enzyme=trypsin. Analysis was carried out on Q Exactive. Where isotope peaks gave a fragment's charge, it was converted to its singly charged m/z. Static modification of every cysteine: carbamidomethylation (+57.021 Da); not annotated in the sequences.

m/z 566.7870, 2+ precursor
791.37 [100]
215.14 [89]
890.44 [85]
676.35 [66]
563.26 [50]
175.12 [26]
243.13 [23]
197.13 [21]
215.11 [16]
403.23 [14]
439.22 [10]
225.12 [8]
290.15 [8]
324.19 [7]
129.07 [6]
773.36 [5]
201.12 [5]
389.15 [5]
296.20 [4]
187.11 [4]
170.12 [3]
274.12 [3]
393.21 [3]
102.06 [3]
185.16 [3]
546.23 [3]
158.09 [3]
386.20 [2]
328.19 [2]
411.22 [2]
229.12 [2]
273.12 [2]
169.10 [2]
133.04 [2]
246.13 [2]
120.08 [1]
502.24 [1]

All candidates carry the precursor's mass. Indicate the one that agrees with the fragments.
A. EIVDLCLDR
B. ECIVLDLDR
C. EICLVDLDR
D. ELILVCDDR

A: EIVDLCLDR.

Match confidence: 99%
Annotation:
102.06 a1
133.04 imm C(cam)
158.09 y1-NH3
175.12 y1
201.12 int(DL-CO)
215.14 a2
225.12 b2-H2O
229.12 int(DL)
243.13 b2
246.13 int(LC-CO)
273.12 y2-NH3
274.12 int(LC)
290.15 y2
324.19 b3-H2O
328.19 int(IVD)
386.20 y3-NH3
389.15 int(DLC)
403.23 y3
439.22 b4-H2O
546.23 y4-NH3
563.26 y4
676.35 y5
773.36 y6-H2O
791.37 y6
890.44 y7